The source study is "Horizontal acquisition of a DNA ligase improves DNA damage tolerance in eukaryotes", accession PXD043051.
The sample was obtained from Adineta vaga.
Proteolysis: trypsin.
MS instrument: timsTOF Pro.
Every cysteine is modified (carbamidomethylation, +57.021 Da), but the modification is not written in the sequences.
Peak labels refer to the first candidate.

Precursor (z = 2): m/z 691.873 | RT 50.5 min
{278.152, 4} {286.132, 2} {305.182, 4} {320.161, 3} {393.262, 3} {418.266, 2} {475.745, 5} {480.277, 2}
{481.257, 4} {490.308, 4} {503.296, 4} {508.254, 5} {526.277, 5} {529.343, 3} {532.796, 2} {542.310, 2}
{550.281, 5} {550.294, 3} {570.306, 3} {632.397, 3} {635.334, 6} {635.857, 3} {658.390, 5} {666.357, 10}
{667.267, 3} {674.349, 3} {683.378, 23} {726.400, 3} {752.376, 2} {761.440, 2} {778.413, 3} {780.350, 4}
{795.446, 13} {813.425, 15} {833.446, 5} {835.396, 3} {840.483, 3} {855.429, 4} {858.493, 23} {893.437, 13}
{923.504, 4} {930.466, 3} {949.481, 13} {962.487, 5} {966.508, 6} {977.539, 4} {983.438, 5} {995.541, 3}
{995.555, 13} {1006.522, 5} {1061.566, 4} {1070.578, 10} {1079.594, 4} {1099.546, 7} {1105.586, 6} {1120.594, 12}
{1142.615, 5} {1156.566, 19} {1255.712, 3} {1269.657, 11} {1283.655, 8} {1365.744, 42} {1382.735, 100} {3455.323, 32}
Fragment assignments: 278.152 y2+, 490.308 y4+, 833.446 y7+, 962.487 y8+, 1099.546 y9+, 550.281 y9++, 1156.566 y10+, 1269.657 y11+, 635.334 y11++, 550.294 b5+, 778.413 b7+, 893.437 b8+, 1006.522 b9+, 1105.586 b10+, 1382.735 prec+
Proposed peptide: LLGHEVEDIVMK
P(correct): 50%
Runners-up: LLGHEVEDLVMK [50%]
Leucine and isoleucine cannot be told apart here.